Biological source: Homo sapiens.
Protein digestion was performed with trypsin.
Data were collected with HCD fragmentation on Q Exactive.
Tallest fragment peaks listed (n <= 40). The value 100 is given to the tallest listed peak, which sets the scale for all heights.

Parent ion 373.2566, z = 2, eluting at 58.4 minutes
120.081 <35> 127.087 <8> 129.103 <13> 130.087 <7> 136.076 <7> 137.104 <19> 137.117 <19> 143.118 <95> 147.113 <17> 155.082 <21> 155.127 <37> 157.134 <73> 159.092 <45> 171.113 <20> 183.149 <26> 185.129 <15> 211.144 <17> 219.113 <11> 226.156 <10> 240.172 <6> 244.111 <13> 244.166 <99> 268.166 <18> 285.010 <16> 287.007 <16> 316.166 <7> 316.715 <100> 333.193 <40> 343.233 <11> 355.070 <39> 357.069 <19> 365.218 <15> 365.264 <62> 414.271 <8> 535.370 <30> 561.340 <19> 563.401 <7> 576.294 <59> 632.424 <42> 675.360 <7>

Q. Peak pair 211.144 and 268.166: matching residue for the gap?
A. A residue mass of 57.021, that of glycine (G), matches the observed gap of 57.022.

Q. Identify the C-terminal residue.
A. K, lysine.

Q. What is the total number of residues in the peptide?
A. The peptide has 7 residues.

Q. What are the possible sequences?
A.
- LPGIPIK[Label:13C(6)15N(2)] (confidence 0.99)

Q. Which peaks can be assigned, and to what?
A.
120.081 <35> [n/a] 127.087 <8> [n/a] 129.103 <13> [n/a] 130.087 <7> [n/a] 136.076 <7> [n/a] 137.104 <19> [n/a] 137.117 <19> [y1-H2O] 143.118 <95> [n/a] 147.113 <17> [n/a] 155.082 <21> [n/a] 155.127 <37> [y1] 157.134 <73> [n/a] 159.092 <45> [n/a] 171.113 <20> [n/a] 183.149 <26> [a2] 185.129 <15> [n/a] 211.144 <17> [b2] 219.113 <11> [n/a] 226.156 <10> [n/a] 240.172 <6> [a3] 244.111 <13> [n/a] 244.166 <99> [n/a] 268.166 <18> [b3] 285.010 <16> [n/a] 287.007 <16> [n/a] 316.166 <7> [n/a] 316.715 <100> [y6(2+)] 333.193 <40> [n/a] 343.233 <11> [n/a] 355.070 <39> [n/a] 357.069 <19> [n/a] 365.218 <15> [int(PGIP)] 365.264 <62> [y3] 414.271 <8> [n/a] 535.370 <30> [y5] 561.340 <19> [n/a] 563.401 <7> [n/a] 576.294 <59> [n/a] 632.424 <42> [y6] 675.360 <7> [n/a]

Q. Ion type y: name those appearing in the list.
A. y1, y3, y5 and y6.

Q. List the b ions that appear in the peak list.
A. b2 and b3.